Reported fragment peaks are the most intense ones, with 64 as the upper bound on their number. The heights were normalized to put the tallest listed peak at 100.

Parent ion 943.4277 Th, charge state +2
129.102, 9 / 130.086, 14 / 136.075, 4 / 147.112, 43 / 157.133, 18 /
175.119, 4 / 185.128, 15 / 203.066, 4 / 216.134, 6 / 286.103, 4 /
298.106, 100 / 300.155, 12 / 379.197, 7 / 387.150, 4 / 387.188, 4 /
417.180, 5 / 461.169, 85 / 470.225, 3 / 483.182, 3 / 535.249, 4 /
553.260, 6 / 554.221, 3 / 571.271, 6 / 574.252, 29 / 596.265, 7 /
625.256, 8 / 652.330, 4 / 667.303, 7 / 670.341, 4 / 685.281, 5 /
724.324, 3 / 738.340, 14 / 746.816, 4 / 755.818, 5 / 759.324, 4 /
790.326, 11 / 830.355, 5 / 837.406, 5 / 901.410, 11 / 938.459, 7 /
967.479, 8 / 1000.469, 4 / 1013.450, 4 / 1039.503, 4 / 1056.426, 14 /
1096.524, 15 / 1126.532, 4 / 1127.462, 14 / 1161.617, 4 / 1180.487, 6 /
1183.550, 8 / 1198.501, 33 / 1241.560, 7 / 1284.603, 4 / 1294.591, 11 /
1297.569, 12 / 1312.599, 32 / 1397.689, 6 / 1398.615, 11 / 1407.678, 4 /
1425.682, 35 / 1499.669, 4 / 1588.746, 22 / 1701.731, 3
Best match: ALDSTTVAAHESEIYC[+47.9847]K 90%
Monoisotopic mass: 1884.8411 Da; Precursor error: -0.1 ppm; Matched intensity: 80%; Cleavages seen: 15 of 16; Protein match: Cysteine and glycine-rich protein 3 (CSRP3, P50461); Order not shown by the fragments: A1-L2
Peak annotations: y1 at 147.11; y2 at 298.11; y3 at 461.17; y4 at 574.25; y6 at 790.33; y8 at 1056.43; y9 at 1127.46; y10 at 1198.50; y11 at 1297.57; y12 at 1398.62; y13 at 1499.67; y15 at 1701.73; b2 at 185.13; b3 at 300.16; b4 at 387.19; b10 at 967.48; b11 at 1096.52; b12 at 1183.55; b13 at 1312.60; b14 at 1425.68; b15 at 1588.75; y1-H2O at 129.10; y1-NH3 at 130.09; y5-H2O at 685.28; y10-H2O at 1180.49; b5-H2O at 470.23; b6-H2O at 571.27; b7-H2O at 670.34; b13-H2O at 1294.59; b14-H2O at 1407.68; a2 at 157.13; a13 at 1284.60; a14 at 1397.69; DS internal at 203.07; HESE internal at 483.18; imm(Y) at 136.08

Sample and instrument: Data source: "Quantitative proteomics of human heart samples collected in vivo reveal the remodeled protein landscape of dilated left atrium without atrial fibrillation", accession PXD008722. Taxon: Homo sapiens. Experimental condition: material: right atrium biopsy; clinical group: mitral valve regurgitation; fraction: 11. The protease here was trypsin. Mass spectrometer Q Exactive, fragmentation HCD.